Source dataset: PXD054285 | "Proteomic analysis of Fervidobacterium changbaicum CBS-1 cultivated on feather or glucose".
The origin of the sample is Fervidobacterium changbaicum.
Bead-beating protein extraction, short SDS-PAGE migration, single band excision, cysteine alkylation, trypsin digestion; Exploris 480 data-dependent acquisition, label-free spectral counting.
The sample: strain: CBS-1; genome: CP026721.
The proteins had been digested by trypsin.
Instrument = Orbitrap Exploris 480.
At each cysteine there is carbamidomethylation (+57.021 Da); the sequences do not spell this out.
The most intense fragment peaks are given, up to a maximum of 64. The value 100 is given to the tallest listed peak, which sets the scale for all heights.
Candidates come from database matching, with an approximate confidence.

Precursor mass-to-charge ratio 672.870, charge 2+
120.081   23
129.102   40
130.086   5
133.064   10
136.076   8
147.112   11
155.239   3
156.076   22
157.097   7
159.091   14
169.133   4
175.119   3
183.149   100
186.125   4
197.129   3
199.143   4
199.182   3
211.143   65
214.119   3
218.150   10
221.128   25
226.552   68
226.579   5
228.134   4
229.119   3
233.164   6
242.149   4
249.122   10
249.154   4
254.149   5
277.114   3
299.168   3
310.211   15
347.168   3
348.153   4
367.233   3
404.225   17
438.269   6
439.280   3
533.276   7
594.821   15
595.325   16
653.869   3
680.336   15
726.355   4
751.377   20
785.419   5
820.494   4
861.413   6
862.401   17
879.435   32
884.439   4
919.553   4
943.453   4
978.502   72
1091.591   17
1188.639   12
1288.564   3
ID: GVPIVQAFEWAK
P(correct): 0.99
Modifications: none
Elemental formula: C65H97N15O16
Intensity explained: 72%
Bonds covered: 10 of 11
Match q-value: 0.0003
Taxon: Fervidobacterium changbaicum
Precursor neutral mass: 1343.725 Da
Termini: one end was not made by the enzyme
Order taken from the database: G1-V2
Identified fragments:
120.081   23 = immonium F
129.102   40 = a2
130.086   5 = y1-NH3
133.064   10 = unknown
136.076   8 = unknown
147.112   11 = y1
155.239   3 = unknown
156.076   22 = unknown
157.097   7 = b2
159.091   14 = immonium W
169.133   4 = int(VP-CO)
175.119   3 = unknown
183.149   100 = int(PI-CO)
186.125   4 = unknown
197.129   3 = int(VP)
199.143   4 = unknown
199.182   3 = unknown
211.143   65 = int(PI)
214.119   3 = unknown
218.150   10 = y2
221.128   25 = unknown
226.552   68 = unknown
226.579   5 = unknown
228.134   4 = int(VQ)
229.119   3 = unknown
233.164   6 = unknown
242.149   4 = unknown
249.122   10 = unknown
249.154   4 = unknown
254.149   5 = b3
277.114   3 = unknown
299.168   3 = int(VQA)
310.211   15 = int(VPI)
347.168   3 = unknown
348.153   4 = int(AFE)
367.233   3 = b4
404.225   17 = y3
438.269   6 = int(PIVQ)
439.280   3 = unknown
533.276   7 = y4
594.821   15 = y10^2
595.325   16 = y10^2 13C
653.869   3 = unknown
680.336   15 = y5
726.355   4 = unknown
751.377   20 = y6
785.419   5 = unknown
820.494   4 = unknown
861.413   6 = y7-H2O
862.401   17 = y7-NH3
879.435   32 = y7
884.439   4 = unknown
919.553   4 = unknown
943.453   4 = unknown
978.502   72 = y8
1091.591   17 = y9
1188.639   12 = y10
1288.564   3 = unknown